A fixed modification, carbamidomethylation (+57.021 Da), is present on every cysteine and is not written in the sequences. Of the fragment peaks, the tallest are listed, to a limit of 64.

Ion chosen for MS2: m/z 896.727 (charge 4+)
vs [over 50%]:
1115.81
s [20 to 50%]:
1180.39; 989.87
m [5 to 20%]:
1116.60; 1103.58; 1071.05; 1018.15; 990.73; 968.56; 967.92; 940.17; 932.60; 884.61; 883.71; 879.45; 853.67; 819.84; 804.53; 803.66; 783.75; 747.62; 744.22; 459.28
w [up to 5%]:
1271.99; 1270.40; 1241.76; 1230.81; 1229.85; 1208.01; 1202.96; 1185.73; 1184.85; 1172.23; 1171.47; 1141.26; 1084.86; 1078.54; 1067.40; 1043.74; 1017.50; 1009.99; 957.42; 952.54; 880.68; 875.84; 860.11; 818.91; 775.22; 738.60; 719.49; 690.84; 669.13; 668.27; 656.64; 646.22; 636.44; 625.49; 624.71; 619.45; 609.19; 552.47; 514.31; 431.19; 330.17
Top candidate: FGEPSQEAQEIYNIVLEAETSAIQAIKPGIPLK
Confidence: fairly confident, 90%
Modified residues: none | Chemical formula: C162H259N39O52 | Calculated monoisotopic mass: 3582.8821 Da | Intensity explained: 42% | Bond coverage: 9 of 32 | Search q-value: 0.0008 | Precursor neutral mass: 3582.879 Da
Matched peaks: 783.75 [y15^2], 818.91 [y16^2 +A], 883.71 [y17^2 +E], 940.17 [y18^2 +L], 989.87 [y19^2 +V], 1184.85 [y22^2 +YNI], 431.19 [b4], 646.22 [b6 +SQ], 775.22 [b7 +E], 1009.99 [b18^2], 957.42 [b9-NH3], 1115.81 [b20-H2O^2]

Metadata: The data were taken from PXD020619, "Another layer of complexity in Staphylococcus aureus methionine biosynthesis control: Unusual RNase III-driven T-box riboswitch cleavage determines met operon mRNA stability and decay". Sampled organism(s): Staphylococcus aureus subsp. aureus str. Newman. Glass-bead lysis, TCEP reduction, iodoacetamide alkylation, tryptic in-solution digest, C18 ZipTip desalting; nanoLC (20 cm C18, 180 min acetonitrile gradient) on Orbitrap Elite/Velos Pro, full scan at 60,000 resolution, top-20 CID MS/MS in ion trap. Sample conditions: strain: Newman; material: cells; medium: chemically defined medium without methionine; treatment: methionine addition after methionine deprivation; dose: 10 mM methionine. Protease: trypsin. Fragment masses are of low resolution, good to about 0.5 m/z.